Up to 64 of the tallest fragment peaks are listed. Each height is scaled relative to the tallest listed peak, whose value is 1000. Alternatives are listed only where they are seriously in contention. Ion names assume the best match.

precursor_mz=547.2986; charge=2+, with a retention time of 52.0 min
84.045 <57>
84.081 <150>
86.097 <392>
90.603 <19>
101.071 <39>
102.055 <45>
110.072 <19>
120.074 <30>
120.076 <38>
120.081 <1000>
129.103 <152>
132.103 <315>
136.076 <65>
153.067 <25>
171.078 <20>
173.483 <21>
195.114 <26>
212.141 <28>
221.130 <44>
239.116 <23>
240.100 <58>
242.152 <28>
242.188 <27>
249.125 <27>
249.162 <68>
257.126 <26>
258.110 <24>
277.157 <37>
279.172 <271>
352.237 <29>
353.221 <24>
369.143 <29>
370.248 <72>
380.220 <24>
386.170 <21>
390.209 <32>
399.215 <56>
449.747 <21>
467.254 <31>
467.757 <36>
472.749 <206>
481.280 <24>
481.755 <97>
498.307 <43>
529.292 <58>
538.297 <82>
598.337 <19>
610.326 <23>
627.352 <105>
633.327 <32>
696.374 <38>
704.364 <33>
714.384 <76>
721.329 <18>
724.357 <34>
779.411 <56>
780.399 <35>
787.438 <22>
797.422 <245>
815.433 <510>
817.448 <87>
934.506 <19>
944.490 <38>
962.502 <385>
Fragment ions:
y1 +L 132.103
y2 +F 279.172
y3 +T 380.220
y4 +S 467.254
y6 +QE 724.357
b2 +KL 242.188
b3 +Q 370.248
b4 +Q 498.307
b5 +E 627.352
b6 +S 714.384
b7 +T 815.433
b8 +F 962.502
b8^2+ 481.755
b3-H2O 352.237
b3-NH3 353.221
b4-NH3 481.280
b5-NH3 610.326
b6-H2O 696.374
b7-H2O 797.422
b7-H2O^2+ 399.215
b8-H2O 944.490
b8-H2O^2+ 472.749
a7 787.438
a8 934.506
precursor-H2O^2+ 538.297
int TF-CO 221.130
int QE-H2O 240.100
int LQ 242.152
int TF 249.125
int QQ 257.126
int QE 258.110
int QQE 386.170
imm. E-H2O 84.045
imm. K-NH3 84.081
imm. L/I 86.097
imm. Q 101.071
imm. E 102.055
imm. F 120.081
Interpretation: KLQQESTFL [99%]
PTMs: none | Calculated monoisotopic mass: 1092.5815 Da | Intensity explained: 82% | Backbone bonds with an ion: 7 of 8 | From protein: Nuclear pore complex protein Nup50 (NUP50, Q9UKX7) | Location: 229-237 | Observed mass: 1092.583 Da

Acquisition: This sample is of Homo sapiens origin. Conditions of this sample: run type: fraction series; strain: SK-N-MC expressing HLA-A*02:01; material: cells; health: Ewing sarcoma; treatment: interferon gamma; dose: 100 IU/mL; time: 24 h; extract: HLA class I peptides (bb7.2 immunoprecipitation); fraction: 9. Data were acquired on peptides that had not been treated with a protease. Fragment spectra were generated by HCD and measured on Orbitrap Fusion.